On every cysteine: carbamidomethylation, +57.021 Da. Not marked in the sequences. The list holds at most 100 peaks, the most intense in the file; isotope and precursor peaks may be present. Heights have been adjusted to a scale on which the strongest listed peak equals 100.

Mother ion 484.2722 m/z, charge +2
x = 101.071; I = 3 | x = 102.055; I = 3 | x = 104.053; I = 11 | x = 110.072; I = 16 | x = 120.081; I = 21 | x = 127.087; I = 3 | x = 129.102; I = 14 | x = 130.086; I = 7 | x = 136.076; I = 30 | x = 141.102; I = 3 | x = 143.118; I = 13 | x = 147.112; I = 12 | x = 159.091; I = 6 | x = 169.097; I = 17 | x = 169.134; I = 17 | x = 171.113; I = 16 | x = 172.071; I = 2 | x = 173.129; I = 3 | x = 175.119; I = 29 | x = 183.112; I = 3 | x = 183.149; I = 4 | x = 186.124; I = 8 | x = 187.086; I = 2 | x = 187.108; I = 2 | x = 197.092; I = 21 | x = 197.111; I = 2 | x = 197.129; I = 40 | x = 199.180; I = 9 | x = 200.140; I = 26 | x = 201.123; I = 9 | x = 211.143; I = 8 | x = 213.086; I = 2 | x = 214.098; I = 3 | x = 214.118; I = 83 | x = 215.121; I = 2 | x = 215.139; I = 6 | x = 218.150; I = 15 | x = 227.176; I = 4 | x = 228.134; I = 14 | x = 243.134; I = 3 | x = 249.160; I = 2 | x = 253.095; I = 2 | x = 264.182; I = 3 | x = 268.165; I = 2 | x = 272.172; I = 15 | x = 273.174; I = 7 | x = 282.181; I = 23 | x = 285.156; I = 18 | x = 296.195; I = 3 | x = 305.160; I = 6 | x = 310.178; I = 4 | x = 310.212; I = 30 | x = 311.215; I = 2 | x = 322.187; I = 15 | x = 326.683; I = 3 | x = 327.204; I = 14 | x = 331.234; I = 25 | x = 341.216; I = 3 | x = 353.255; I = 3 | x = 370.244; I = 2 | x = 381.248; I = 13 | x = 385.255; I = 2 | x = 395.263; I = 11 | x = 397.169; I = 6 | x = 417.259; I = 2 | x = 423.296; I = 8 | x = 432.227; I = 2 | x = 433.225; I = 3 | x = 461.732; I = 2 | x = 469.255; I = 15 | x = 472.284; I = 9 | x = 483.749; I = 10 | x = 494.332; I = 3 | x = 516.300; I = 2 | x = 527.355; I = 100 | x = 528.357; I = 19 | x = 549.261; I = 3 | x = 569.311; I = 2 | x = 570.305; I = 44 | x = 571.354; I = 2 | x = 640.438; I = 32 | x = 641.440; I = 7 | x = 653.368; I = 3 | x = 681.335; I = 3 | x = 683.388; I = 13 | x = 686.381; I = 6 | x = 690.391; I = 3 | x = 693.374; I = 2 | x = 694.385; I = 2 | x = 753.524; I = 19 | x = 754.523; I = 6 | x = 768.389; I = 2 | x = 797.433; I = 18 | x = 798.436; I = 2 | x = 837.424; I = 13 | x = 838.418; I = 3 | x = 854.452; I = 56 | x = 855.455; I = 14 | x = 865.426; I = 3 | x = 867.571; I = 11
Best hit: IGNLTFFR
Posterior probability: 99%
Elemental formula: C46H70N12O11; Precursor error: +1.2 ppm; Intensity explained: 25%; Backbone bonds with an ion: 7 of 7; From protein: Thromboxane-A synthase (TBXAS1, P24557); Residues: 53-60; Taxon: Homo sapiens; Stretches of unproven order: none
Peaks accounted for:
y7: 854.452
y4: 570.305
y1: 175.119
imm. F: 120.081
b3: 285.156
y6: 797.433
b2: 171.113
y3: 469.255
y2: 322.187
y7 M+1: 855.455
y7-17: 837.424
a2: 143.118
y5: 683.388
y2-17: 305.160
y6 M+1: 798.436

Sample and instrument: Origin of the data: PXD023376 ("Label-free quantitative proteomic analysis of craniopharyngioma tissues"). Origin (species): Homo sapiens. Experimental condition: material: tumor tissue; clinical group: papillary craniopharyngioma. Peptides were generated by digestion with trypsin. Instrument: Q Exactive Plus (fragmentation by HCD).